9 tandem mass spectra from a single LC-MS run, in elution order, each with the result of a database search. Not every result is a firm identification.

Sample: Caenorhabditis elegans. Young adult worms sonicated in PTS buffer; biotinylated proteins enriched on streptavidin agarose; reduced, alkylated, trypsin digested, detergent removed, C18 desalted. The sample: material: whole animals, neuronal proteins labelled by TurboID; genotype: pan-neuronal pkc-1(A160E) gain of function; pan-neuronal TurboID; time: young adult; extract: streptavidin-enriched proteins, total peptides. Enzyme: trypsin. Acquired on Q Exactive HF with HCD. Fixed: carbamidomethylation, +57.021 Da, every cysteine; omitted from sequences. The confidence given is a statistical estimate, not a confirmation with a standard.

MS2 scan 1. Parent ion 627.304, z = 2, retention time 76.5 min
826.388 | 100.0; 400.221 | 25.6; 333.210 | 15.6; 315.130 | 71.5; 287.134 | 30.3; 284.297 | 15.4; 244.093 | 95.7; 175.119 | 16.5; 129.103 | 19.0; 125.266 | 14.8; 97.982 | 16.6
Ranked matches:
1. AGDAISGAYDSVK (0.90)
Order not fixed by the main ion series: A1-D3, S6-D10, S11-K13
Labelled peaks: {"333.21": "y3", "826.39": "y8", "244.09": "b3", "315.13": "b4", "129.10": "y1-H2O", "287.13": "a4"}

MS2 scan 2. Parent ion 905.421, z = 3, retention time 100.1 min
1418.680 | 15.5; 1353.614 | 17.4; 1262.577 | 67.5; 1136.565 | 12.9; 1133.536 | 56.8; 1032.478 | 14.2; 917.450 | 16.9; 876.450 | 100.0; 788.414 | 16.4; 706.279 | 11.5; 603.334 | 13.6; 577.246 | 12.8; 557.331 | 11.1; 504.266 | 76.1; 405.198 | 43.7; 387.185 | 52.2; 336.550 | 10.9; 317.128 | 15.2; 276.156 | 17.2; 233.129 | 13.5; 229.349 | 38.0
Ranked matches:
1. KIDSLSTMPYCGVETDENAVVEEK (0.99)
Order not fixed by the main ion series: K1-L5, S6-M8, P9-Y10, N18-A19, E23-K24
Labelled peaks: {"276.16": "y2", "405.20": "y3", "504.27": "y4", "603.33": "y5", "788.41": "y7", "917.45": "y8", "1032.48": "y9", "1133.54": "y10", "1262.58": "y11", "1418.68": "y13", "557.33": "b5", "876.45": "b8", "1136.57": "b10", "1353.61": "b12", "387.19": "y3-H2O", "317.13": "CGV internal", "577.25": "PYCGV internal"}

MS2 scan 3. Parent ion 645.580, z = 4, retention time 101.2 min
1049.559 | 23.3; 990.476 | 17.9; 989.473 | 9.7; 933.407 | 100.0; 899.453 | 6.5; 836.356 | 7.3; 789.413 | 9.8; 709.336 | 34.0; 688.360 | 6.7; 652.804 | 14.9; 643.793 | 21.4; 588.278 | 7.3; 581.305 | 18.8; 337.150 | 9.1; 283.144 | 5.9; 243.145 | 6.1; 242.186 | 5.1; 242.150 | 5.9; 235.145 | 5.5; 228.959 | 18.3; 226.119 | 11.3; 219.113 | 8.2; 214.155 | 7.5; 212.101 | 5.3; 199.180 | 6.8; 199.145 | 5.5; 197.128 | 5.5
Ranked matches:
1. LKITYVDSELLENKPGMEEQSR (0.90)
Order not fixed by the main ion series: L1-K2, I3-E9, N13-K14, G16-R22
Labelled peaks: {"836.36": "y7", "933.41": "y8", "588.28": "y10++", "652.80": "y11++", "709.34": "y12++", "242.19": "b2", "1049.56": "b9", "643.79": "y11-H2O++", "243.15": "NK internal"}

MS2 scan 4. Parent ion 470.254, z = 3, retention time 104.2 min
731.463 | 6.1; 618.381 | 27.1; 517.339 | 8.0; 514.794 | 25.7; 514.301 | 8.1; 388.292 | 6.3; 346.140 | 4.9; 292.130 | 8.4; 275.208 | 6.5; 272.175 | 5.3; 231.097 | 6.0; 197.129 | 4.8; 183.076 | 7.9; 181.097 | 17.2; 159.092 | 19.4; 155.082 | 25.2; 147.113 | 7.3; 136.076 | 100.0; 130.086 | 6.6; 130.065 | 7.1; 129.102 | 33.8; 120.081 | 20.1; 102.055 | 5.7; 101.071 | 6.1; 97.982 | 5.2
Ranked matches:
1. EAYQWLTELKK (0.99)
Order not fixed by the main ion series: E1-W5
Labelled peaks: {"147.11": "y1", "275.21": "y2", "388.29": "y3", "517.34": "y4", "618.38": "y5", "731.46": "y6", "129.10": "y1-H2O", "130.09": "y1-NH3", "514.30": "y8-H2O++", "514.79": "y8-NH3++", "183.08": "b2-H2O", "346.14": "b3-H2O", "102.06": "a1", "231.10": "TE internal", "292.13": "YQ internal", "101.07": "imm Q", "136.08": "imm Y", "159.09": "imm W"}

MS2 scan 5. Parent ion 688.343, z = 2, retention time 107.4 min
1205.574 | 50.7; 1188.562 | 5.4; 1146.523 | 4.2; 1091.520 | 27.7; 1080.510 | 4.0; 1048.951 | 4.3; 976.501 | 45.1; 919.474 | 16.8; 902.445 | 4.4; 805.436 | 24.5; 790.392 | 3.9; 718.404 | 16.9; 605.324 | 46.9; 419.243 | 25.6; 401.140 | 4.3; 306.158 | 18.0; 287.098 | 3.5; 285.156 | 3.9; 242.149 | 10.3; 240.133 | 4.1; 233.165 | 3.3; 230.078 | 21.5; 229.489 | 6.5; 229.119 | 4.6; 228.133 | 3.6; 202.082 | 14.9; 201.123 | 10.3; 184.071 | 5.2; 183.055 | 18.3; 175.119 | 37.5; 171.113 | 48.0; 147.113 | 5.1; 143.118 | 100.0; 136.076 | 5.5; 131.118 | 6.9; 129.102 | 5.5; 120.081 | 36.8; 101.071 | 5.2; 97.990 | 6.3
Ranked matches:
1. AVNDGNSIWLMR (0.99)
Order not fixed by the main ion series: A1-V2
Labelled peaks: {"175.12": "y1", "306.16": "y2", "419.24": "y3", "605.32": "y4", "718.40": "y5", "805.44": "y6", "919.47": "y7", "976.50": "y8", "1091.52": "y9", "1205.57": "y10", "171.11": "b2", "285.16": "b3", "902.45": "y7-NH3", "143.12": "a2", "184.07": "NS-H2O internal", "201.12": "SI internal", "202.08": "NS internal", "230.08": "ND internal", "287.10": "NDG internal", "401.14": "NDGN internal"}

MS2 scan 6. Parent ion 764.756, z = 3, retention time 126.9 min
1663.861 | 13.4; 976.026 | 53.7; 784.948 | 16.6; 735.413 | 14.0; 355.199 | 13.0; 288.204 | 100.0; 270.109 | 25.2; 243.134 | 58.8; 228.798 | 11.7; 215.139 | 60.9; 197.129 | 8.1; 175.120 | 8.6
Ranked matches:
1. ELVPGDIVLLNTGDRIPSDLR (0.90)
Order not fixed by the main ion series: E1-L2, P4-I7, L9-D19
Labelled peaks: {"175.12": "y1", "288.20": "y2", "735.41": "y13++", "784.95": "y14++", "976.03": "y18++", "243.13": "b2", "215.14": "a2", "197.13": "VP internal", "270.11": "PGD internal"}

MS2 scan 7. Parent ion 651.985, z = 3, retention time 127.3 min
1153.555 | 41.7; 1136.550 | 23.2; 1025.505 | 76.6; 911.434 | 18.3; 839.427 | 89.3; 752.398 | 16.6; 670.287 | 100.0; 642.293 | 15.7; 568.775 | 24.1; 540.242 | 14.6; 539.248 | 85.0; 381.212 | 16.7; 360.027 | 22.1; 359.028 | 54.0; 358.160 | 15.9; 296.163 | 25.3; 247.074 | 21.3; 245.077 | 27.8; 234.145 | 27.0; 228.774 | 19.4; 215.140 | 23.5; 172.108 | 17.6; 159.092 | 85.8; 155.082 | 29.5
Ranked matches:
1. QALEDMIQWSENKFSK (0.90)
Order not fixed by the main ion series: Q1-I7, E11-K13, S15-K16
Labelled peaks: {"234.15": "y2", "381.21": "y3", "752.40": "y6", "839.43": "y7", "1025.51": "y8", "1153.56": "y9", "1136.55": "y9-NH3", "568.78": "y9-NH3++", "296.16": "b3-NH3", "539.25": "b5-H2O", "670.29": "b6-H2O", "911.43": "b8-H2O", "172.11": "a2", "245.08": "ED internal", "247.07": "DM internal", "358.16": "LED internal", "159.09": "imm W"}

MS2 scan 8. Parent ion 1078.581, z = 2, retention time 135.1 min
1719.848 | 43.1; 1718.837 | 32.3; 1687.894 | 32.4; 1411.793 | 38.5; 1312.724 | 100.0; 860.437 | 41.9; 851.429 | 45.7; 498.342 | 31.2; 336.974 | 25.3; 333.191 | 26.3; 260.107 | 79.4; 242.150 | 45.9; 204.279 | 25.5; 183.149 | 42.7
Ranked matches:
1. VCPIFQVSNVEGTNLPLLR (0.60)
Labelled peaks: {"498.34": "y4", "1312.72": "y12", "1411.79": "y13", "260.11": "b2"}

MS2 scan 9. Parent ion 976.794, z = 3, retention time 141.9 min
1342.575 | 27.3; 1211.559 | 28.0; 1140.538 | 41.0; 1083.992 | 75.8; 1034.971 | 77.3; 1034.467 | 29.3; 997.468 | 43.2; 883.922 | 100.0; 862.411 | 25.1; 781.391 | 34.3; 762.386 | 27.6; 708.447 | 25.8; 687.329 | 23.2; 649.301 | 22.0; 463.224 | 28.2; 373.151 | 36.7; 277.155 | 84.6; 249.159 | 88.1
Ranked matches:
1. YLADWIVDGEPPAELFDTDASRYER (0.90)
Order not fixed by the main ion series: Y1-L2, A3-D4, D8-E10, P11-D17, T18-D19, A20-R25
Labelled peaks: {"781.39": "y6", "997.47": "y8", "883.92": "y15++", "1034.47": "y18++", "1083.99": "y19++", "1140.54": "y20++", "277.16": "b2", "463.22": "b4", "649.30": "b5", "762.39": "b6", "249.16": "a2", "373.15": "ADW internal"}